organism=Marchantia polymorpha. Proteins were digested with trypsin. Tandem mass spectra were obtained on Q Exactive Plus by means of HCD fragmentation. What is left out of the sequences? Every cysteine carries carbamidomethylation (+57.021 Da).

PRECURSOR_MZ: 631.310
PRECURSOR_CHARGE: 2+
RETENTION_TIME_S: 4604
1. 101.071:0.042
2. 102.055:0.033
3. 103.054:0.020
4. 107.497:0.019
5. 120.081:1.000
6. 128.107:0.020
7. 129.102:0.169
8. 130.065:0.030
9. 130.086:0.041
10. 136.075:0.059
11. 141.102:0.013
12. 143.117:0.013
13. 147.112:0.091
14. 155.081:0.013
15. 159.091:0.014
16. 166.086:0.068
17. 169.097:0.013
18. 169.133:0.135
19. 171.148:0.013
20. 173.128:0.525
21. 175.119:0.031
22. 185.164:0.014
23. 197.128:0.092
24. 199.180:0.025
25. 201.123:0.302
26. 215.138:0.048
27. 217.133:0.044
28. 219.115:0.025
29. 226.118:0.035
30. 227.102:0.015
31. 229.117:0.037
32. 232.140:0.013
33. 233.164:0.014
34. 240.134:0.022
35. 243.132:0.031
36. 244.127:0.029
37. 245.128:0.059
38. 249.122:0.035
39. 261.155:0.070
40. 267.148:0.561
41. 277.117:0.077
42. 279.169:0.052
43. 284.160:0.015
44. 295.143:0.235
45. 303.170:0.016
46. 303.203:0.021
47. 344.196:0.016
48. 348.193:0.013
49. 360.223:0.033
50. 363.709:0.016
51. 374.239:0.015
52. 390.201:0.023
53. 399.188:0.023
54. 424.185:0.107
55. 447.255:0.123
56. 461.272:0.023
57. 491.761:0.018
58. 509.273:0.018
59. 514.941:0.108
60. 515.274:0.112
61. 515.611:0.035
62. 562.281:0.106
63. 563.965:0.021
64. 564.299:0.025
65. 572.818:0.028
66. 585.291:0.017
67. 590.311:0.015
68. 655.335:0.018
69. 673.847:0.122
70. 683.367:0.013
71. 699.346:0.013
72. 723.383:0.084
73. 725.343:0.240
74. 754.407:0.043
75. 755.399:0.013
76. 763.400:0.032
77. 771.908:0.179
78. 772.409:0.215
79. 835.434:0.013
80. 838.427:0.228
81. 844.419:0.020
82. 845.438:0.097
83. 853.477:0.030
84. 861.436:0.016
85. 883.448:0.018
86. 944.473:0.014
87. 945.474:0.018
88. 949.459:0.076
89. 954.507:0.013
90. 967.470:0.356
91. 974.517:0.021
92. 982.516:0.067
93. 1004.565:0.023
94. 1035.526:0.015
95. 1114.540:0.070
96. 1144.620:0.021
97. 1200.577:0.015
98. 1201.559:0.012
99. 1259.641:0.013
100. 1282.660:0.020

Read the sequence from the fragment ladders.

Neutral mass 1260.605 Da (precursor m/z 631.310, 2+).

From a start of water plus a proton (19.018), the y ions read from the C-terminal end:
y1 147.112: +128.094 = K
y? 303.203: +156.091 = perhaps R, or G + V (order unknown)
y? 360.223: +57.020 = G
y? 447.255: +87.032 = S
y? 562.281: +115.026 = D
y? 725.343: +163.062 = Y
y? 838.427: +113.084 = L/I
y? 967.470: +129.043 = E
y? 1114.540: +147.070 = F
Spacing between the final y ion and MH+: 147.07 = F

b series, N-terminal residue first, counted from a proton (1.007):
b2 295.143: +294.136 = a gap consistent with F + F
b3 424.185: +129.042 = E

Combined: FFELYDSG{156.091}K. These steps give only the mass of each gap. Leu and Ile weigh the same, so both are written L.

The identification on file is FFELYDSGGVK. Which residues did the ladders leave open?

156.091 Da is GV, whose residues add up to 156.090.
Total: 1260.603 Da calculated, 1260.605 Da from the precursor.

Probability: 0.99
Interpreted peaks: immonium E at 102.055; immonium F at 120.081; y1-H2O at 129.102; y1-NH3 at 130.086; immonium Y at 136.075; y1 at 147.112; int EL-CO at 215.138; int EL at 243.132; int FE-CO at 249.122; a2 at 267.148; int FE at 277.117; b2 at 295.143; y3 at 303.203; y4 at 360.223; int FEL at 390.201; b3 at 424.185; y5 at 447.255; y6 at 562.281; y7 at 725.343; y8 at 838.427; y9-H2O at 949.459; y9 at 967.470; y10 at 1114.540
Likely also present: TVFPVSDAVIRDESLNK [z=3] - b2 at 201.123; y2 at 261.155; b3 at 348.193; y3 at 374.239; y4 at 461.272; y5 at 590.311; y7 at 861.436; y8 at 974.517